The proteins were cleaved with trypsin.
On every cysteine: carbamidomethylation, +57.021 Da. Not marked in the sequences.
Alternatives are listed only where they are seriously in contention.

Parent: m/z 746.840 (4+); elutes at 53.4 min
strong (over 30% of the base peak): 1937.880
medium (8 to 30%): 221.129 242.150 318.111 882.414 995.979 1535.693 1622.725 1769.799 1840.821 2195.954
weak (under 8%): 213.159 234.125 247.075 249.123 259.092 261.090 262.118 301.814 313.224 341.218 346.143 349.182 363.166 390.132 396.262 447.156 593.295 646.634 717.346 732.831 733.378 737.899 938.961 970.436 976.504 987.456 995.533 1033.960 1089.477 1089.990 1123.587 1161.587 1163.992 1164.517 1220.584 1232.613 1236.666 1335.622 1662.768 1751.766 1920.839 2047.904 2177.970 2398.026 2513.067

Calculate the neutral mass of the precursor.
Mass (neutral) 2983.331 Da, computed as (m/z − 1.00728) × 4.

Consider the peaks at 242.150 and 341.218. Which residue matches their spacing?
It works out to 99.068, which fits valine (V) (residue mass 99.068).

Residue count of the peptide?
Peptide length = 27 residues.

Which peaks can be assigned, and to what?
349.182: y3 +SSR, 976.504: y8, 1220.584: y10 +ED, 1335.622: y11 +D, 732.831: y12(2+) +E, 1535.693: y13 +A, 1622.725: y14 +S, 1769.799: y15 +F, 1840.821: y16 +A, 1937.880: y17 +P, 646.634: y17(3+), 1033.960: y18(2+) +E, 2195.954: y19 +E, 1163.992: y20(2+) +M, 2398.026: y21 +A, 2513.067: y22 +D, 242.150: b3 +AGL, 341.218: b4 +V, 1751.766: y15-H2O, 1920.839: y17-NH3, 2177.970: y19-H2O, 1089.477: y19-H2O(2+), 1089.990: y19-NH3(2+), 313.224: a4, 213.159: internal LV, 247.075: internal MD, 259.092: internal EE, 261.090: internal ME, 318.111: internal MDA, 346.143: internal VMD, 390.132: internal MEE, 447.156: internal DAME

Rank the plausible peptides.
AGLVMDAMEEPAFSAEDEDKDRVESSR (prob. 99%)